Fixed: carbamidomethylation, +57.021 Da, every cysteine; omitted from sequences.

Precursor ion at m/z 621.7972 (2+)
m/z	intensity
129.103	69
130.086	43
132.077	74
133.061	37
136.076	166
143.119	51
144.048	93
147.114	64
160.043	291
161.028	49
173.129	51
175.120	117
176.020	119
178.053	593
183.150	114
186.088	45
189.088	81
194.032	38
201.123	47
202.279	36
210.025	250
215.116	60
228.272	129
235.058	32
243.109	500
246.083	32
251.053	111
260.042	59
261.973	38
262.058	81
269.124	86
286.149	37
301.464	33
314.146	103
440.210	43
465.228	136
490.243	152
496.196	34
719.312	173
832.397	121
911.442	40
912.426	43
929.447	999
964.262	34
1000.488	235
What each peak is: 175.120 [y1+] | 490.243 [y3+] | 719.312 [y5+] | 832.397 [y6+] | 929.447 [y7+] | 465.228 [y7++] | 1000.488 [y8+] | 243.109 [b3+] | 314.146 [b4+] | 286.149 [y2-H2O+] | 911.442 [y7-H2O+] | 912.426 [y7-NH3+] | 215.116 [a3+] | 186.088 [int. GQ]
Ranking:
1) GGQAPINDWER (very high)
Modifications: none
Monoisotopic mass: 1241.5789 Da
Mass error: +0.8 ppm
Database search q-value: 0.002
Termini: one end was not made by the enzyme

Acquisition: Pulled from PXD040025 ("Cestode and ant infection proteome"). Species sampled: Temnothorax nylanderi. Protease used: trypsin. Recorded with HCD fragmentation (instrument: Q Exactive HF).